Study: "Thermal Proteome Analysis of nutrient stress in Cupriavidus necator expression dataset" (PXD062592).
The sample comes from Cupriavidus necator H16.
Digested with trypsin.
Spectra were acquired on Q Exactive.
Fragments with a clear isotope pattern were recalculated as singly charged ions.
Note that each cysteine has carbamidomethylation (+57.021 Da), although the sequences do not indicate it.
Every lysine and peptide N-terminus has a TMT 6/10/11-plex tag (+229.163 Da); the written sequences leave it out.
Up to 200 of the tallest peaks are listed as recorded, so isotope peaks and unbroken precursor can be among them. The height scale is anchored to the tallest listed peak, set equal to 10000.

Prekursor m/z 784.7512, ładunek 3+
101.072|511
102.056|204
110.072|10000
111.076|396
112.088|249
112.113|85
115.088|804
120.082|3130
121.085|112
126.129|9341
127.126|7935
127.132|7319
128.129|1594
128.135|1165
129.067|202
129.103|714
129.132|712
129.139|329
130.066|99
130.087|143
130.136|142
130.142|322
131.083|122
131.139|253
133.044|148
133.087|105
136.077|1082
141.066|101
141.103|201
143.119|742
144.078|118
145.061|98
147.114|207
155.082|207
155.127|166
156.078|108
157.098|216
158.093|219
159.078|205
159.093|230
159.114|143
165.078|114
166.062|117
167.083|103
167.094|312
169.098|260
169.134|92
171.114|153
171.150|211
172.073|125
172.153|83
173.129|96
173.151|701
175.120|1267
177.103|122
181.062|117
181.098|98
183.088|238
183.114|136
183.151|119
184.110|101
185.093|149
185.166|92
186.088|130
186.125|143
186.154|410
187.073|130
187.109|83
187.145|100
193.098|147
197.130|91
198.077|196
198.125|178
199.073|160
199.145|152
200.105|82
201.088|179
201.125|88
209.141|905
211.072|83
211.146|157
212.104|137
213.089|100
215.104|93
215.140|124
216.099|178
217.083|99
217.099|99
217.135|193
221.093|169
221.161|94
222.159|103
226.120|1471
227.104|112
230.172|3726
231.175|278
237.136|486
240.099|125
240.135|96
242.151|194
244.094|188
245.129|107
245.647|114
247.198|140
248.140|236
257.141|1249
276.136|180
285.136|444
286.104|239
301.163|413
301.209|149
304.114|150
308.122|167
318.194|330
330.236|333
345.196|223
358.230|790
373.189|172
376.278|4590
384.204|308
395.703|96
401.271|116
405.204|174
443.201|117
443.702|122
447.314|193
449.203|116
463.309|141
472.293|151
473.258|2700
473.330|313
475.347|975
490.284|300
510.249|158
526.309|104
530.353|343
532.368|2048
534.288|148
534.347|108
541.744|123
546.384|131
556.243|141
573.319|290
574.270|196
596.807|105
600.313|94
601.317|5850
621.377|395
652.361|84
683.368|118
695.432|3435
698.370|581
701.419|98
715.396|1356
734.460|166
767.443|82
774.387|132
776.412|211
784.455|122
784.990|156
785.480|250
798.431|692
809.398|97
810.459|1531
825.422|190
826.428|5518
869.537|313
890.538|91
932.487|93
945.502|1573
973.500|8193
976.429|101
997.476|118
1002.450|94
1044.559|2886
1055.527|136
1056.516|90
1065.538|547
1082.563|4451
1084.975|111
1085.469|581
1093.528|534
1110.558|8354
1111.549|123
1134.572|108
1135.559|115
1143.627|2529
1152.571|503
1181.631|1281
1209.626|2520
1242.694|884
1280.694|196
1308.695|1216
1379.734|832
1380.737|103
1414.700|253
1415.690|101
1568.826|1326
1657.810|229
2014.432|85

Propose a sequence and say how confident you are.
QDQPQFHVVAYDYGVK (near certain, 99%)

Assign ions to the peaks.
y1 376.278
y2 475.347
y3 532.368
y4 695.432
y5 810.459
y7 1044.559
y8 1143.627
y9 1242.694
b1 358.230
b2 473.258
b3 601.317
b4 698.370
b5 826.428
b6 973.500
b7 1110.558
b8 1209.626
b9 1308.695
b10 1379.734
b12 1657.810
b5-NH3 809.398
b7-NH3 1093.528
b8-NH3++ 596.807
a1 330.236
a3 573.319
a5 798.431
a6 945.502
a7 1082.563
a8 1181.631
a9 1280.694
internal GV-CO 129.103
internal VA-CO 143.119
internal GV 157.098
internal VA 171.114
internal VV-CO 171.150
internal YG-CO 193.098
internal QP-CO 198.125
internal VV 199.145
internal HV-CO 209.141
internal DQ-CO 216.099
internal YG 221.093
internal QP 226.120
internal HV 237.136
internal DQ 244.094
internal QF-CO 248.140
internal FH-CO 257.141
internal QF 276.136
internal FH 285.136
internal PQF 373.189
internal FHV 384.204
internal VAYD 449.203
internal PQFH 510.249
immonium Q 101.072
immonium H 110.072
immonium F 120.082
immonium Y 136.077
whole tag 230.172
tag reporter 126.129
tag reporter 127.126
tag reporter 127.132
tag reporter 128.129
tag reporter 128.135
tag reporter 129.132
tag reporter 129.139
tag reporter 130.136
tag reporter 130.142
tag reporter 131.139
immonium H iso1 111.076
immonium F iso1 121.085
whole tag iso1 231.175
b10 iso1 1380.737